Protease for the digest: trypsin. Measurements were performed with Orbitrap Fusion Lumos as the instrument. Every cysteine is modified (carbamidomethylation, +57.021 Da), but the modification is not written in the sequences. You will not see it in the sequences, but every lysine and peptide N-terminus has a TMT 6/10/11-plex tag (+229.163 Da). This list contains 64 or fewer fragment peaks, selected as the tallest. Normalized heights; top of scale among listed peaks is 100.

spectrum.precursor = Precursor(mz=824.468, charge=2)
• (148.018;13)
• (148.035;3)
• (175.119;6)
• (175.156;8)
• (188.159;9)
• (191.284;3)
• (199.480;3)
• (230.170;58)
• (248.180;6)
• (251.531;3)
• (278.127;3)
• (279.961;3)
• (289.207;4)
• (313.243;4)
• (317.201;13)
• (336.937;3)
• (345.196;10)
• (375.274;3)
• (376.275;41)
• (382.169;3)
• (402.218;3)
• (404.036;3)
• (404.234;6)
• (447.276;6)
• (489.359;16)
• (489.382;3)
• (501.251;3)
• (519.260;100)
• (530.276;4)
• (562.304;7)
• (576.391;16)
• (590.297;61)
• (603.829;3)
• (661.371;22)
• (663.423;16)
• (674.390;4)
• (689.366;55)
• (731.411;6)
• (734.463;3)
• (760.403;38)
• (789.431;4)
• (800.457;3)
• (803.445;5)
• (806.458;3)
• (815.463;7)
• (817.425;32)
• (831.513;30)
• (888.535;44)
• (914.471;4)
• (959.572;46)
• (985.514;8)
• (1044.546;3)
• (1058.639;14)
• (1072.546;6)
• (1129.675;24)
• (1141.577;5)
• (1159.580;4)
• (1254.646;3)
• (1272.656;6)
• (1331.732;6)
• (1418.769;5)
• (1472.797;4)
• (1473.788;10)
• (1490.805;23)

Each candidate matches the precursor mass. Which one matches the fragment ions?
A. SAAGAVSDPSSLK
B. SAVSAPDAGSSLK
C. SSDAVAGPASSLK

The peptide is SSDAVAGPASSLK (C). The matched b and y ions number 10 for A, 10 for B and 23 for C.

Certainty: 0.99
Matched peaks: y1 376.275, y2 489.359, y3 576.391, y4 663.423, y5 734.463, y6 831.513, y7 888.535, y8 959.572, y9 1058.639, y10 1129.675, y12 1331.732, b1 317.201, b2 404.234, b3 519.260, b4 590.297, b5 689.366, b6 760.403, b7 817.425, b8 914.471, b9 985.514, b10 1072.546, b11 1159.580, b12 1272.656, b3-H2O 501.251, b11-H2O 1141.577, b12-H2O 1254.646, a1 289.207, a4 562.304, a5 661.371, a7 789.431, a10 1044.546, p-H2O^2 815.463, intact tag 230.170